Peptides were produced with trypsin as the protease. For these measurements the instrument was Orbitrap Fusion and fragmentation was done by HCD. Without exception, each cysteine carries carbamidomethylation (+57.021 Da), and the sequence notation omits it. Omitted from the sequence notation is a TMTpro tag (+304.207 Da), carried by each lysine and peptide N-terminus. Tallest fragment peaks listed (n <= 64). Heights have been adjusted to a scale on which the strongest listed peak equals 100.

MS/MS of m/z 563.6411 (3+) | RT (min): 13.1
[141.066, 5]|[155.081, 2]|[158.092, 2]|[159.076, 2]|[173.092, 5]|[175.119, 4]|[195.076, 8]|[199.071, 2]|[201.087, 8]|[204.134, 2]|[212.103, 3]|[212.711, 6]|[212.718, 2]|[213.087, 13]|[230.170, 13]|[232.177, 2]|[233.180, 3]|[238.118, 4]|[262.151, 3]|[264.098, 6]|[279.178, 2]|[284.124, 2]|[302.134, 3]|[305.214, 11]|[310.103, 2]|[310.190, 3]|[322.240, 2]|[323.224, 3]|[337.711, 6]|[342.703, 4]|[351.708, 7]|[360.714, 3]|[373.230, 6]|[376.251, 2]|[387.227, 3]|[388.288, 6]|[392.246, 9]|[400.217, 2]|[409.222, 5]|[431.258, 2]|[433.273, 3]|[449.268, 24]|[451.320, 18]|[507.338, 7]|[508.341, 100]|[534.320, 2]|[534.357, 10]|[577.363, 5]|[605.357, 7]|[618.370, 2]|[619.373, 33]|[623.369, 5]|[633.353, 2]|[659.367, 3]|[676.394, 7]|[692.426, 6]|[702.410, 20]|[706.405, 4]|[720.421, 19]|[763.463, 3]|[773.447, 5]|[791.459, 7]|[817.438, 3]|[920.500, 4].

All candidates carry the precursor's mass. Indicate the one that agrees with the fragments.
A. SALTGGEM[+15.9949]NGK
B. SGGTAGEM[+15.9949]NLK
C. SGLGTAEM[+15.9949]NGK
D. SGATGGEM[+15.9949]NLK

C, namely SGLGTAEM[+15.9949]NGK. Compare the matched b and y ions: 5 for A, 3 for B, 8 for C and 3 for D.

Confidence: secure
Assignments: 141.066 int. GT-H2O, 155.081 int. TA-H2O, 159.076 int. GT, 173.092 int. TA, 201.087 int. AE, 284.124 int. TAE-H2O, 302.134 int. TAE, 305.214 cleaved tag, 392.246 b1, 431.258 b2-H2O, 449.268 b2, 451.320 y1, 508.341 y2, 534.357 a3, 605.357 y3-NH3, 619.373 b4, 692.426 a5, 702.410 b5-H2O, 720.421 b5, 763.463 a6, 773.447 b6-H2O, 791.459 b6, 920.500 b7